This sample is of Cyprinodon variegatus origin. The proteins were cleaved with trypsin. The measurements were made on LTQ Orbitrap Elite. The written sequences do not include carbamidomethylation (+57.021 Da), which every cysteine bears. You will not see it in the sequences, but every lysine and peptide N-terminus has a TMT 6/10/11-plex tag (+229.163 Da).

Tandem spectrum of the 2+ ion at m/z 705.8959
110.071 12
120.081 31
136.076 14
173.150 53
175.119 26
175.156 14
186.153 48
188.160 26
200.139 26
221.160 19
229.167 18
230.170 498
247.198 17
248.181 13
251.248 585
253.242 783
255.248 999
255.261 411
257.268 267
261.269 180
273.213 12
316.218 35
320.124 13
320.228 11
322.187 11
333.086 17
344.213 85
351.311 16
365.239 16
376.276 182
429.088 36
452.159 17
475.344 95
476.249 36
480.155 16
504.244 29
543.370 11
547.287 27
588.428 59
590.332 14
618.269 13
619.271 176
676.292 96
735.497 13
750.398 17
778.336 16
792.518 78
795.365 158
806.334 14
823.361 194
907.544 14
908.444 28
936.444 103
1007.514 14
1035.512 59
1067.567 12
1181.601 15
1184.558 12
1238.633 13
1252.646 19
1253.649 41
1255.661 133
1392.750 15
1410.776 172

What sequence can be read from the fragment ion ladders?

Since the precursor at m/z 705.8959 has charge 2+, its neutral mass is 1409.777 Da.

y fragments, read from the C-terminus, starting with one water and one proton (19.018):
y1 376.276: +357.258 = K(+229.16)
y2 475.344: +99.068 = V
y3 588.428: +113.084 = L/I
y4 735.497: +147.069 = F
y5 792.518: +57.021 = G
y6 907.544: +115.026 = D
y7 1067.567: +160.023 = C(+57.02)
The last y ion falls 343.22 short of MH+, which corresponds to N with the terminal +229.16

Series: b; read from: N-terminus; start: a proton (1.007):
b1 344.213: +343.206 = N with the terminal +229.16
b2 504.244: +160.031 = C(+57.02)
b3 619.271: +115.027 = D
b4 676.292: +57.021 = G
b5 823.361: +147.069 = F
b6 936.444: +113.083 = L/I
b7 1035.512: +99.068 = V
From the last b ion to the whole peptide (MH+, less water): 357.26 = K(+229.16)

Peptide matched to the spectrum: NCDGFLVK, computed mass 1409.774 Da. The ladders do not distinguish L from I.

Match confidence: high
Peaks accounted for:
- 120.081: imm(F)
- 230.170: tag ion
- 316.218: a1
- 320.124: int. DGF
- 333.086: int. CDG
- 344.213: b1
- 376.276: y1
- 475.344: y2
- 476.249: a2
- 480.155: int. CDGF
- 504.244: b2
- 588.428: y3
- 619.271: b3
- 676.292: b4
- 735.497: y4
- 792.518: y5
- 795.365: a5
- 806.334: b5-NH3
- 823.361: b5
- 907.544: y6
- 908.444: a6
- 936.444: b6
- 1007.514: a7
- 1035.512: b7
- 1067.567: y7
- 1410.776: p